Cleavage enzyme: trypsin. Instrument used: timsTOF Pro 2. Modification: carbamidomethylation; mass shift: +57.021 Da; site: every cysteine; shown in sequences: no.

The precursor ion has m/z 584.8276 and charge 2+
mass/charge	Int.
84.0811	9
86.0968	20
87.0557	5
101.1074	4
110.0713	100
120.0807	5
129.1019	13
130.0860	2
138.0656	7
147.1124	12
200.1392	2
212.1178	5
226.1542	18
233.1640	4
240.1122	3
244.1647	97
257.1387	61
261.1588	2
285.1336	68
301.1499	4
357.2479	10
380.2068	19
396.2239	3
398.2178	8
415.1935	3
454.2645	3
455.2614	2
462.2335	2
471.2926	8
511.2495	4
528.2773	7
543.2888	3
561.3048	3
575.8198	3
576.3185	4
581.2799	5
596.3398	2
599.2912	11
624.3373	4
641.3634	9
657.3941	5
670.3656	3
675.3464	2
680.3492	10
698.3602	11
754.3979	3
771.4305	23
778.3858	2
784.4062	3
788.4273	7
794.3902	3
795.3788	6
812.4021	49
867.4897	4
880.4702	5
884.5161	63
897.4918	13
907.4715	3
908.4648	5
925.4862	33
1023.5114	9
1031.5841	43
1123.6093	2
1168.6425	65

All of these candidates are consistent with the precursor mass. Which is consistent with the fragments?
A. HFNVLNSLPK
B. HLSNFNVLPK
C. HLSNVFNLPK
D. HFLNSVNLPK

Answer: D
Totals of matched b and y ions: 8 for A, 7 for B, 8 for C and 14 for D.

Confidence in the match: secure, 99%
Fragment assignments:
147.1124,y1
244.1647,y2
357.2479,y3
471.2926,y4
657.3941,y6
771.4305,y7
884.5161,y8
1031.5841,y9
285.1336,b2
398.2178,b3
599.2912,b5
698.3602,b6
812.4021,b7
925.4862,b8
129.1019,y1-H2O
130.0860,y1-NH3
226.1542,y2-H2O
454.2645,y4-NH3
867.4897,y8-NH3
380.2068,b3-H2O
581.2799,b5-H2O
680.3492,b6-H2O
794.3902,b7-H2O
795.3788,b7-NH3
907.4715,b8-H2O
908.4648,b8-NH3
257.1387,a2
670.3656,a6
784.4062,a7
897.4918,a8
575.8198,parent-H2O++
1168.6425,parent
233.1640,internal FL-CO
261.1588,internal FL
301.1499,internal NSV
415.1935,internal NSVN
462.2335,internal FLNS
84.0811,Imm-K-NH3
86.0968,Imm-L/I
87.0557,Imm-N
101.1074,Imm-K
110.0713,Imm-H
120.0807,Imm-F